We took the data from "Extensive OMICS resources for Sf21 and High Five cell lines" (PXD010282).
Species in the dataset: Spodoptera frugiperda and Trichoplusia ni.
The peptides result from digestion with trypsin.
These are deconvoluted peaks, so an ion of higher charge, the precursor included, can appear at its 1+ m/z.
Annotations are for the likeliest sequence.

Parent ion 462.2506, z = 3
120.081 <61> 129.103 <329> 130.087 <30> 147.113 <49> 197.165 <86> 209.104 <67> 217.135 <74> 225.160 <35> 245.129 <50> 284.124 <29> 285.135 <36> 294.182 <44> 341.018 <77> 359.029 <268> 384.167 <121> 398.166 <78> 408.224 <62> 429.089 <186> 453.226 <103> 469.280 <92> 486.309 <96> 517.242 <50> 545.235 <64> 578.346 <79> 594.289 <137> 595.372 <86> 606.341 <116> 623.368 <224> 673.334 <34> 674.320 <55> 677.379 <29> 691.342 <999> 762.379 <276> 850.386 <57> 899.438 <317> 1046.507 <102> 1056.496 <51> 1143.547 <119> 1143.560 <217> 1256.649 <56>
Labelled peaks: y1 +K at 147.113 | y2 +F at 294.182 | y3 +N at 408.224 | y5 +GE at 594.289 | y6 +P at 691.342 | y7 +A at 762.379 | y8 +H at 899.438 | y9 +F at 1046.507 | y10 +P at 1143.560 | y11 +L at 1256.649 | b4 at 486.309 | b5 +H at 623.368 | y1-H2O at 129.103 | y1-NH3 at 130.087 | y6-H2O at 673.334 | y6-NH3 at 674.320 | b2-NH3 at 225.160 | b4-NH3 at 469.280 | b5-NH3 at 606.341 | b6-NH3 at 677.379 | a5 at 595.372 | int HA at 209.104 | int PF-CO at 217.135 | int PF at 245.129 | int PGE at 284.124 | int FH at 285.135 | int PGEN at 398.166 | int PFHA at 453.226 | int PGENF at 545.235 | immonium F at 120.081
Best candidate: KLPFHAPGENFK (prob. 99%)
Modifications: none | Chemical formula: C66H97N17O16 | Matched intensity: 78% | Order taken from the database: G8-E9